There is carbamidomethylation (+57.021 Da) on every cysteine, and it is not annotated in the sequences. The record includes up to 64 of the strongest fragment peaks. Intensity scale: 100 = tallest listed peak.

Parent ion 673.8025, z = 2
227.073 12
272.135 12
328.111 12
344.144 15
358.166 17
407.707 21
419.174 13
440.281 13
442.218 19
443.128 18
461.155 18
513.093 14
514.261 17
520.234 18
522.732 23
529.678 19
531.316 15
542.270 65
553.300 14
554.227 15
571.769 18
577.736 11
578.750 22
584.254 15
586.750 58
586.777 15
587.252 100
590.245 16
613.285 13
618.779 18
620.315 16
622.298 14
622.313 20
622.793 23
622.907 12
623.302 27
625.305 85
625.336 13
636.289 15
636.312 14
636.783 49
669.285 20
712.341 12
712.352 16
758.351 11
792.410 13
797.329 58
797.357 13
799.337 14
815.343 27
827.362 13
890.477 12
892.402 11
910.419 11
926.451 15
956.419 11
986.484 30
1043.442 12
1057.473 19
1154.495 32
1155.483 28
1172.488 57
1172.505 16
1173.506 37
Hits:
* ESEDKPEIEDVG	99%
Molecular formula: C55H87N13O26 | Calculated monoisotopic mass: 1345.5885 Da | Matched intensity: 32% | Bond coverage: 7 of 11 | Source protein: Heat shock protein HSP 90-alpha (HSP90AA1, P07900) | Position in protein: 251-262 | Neutral mass: 1345.590 Da | Specificity: one end was not made by the enzyme | Stretches of unproven order: E1-D4, P6-E7
Fragment matches:
m/z 419.174: y4+
m/z 758.351: y7+
m/z 461.155: b4+
m/z 815.343: b7+
m/z 1057.473: b9+
m/z 1172.488: b10+
m/z 586.750: b10++
m/z 636.289: b11++
m/z 514.261: y5-H2O+
m/z 328.111: b3-H2O+
m/z 669.285: b6-NH3+
m/z 797.329: b7-H2O+
m/z 910.419: b8-H2O+
m/z 520.234: b9-H2O++
m/z 1154.495: b10-H2O+
m/z 1155.483: b10-NH3+
m/z 577.736: b10-H2O++
m/z 344.144: internal EDV
m/z 584.254: internal PEIED

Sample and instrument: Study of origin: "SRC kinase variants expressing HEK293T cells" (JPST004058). The sample material stems from Homo sapiens. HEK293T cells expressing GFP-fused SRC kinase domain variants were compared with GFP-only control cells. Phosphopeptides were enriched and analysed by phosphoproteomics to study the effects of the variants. Sample conditions: strain: HEK293T; material: cell lysate; extract: TiO2 phosphopeptide enrichment; genotype: GFP only (control). The peptides result from digestion with trypsin.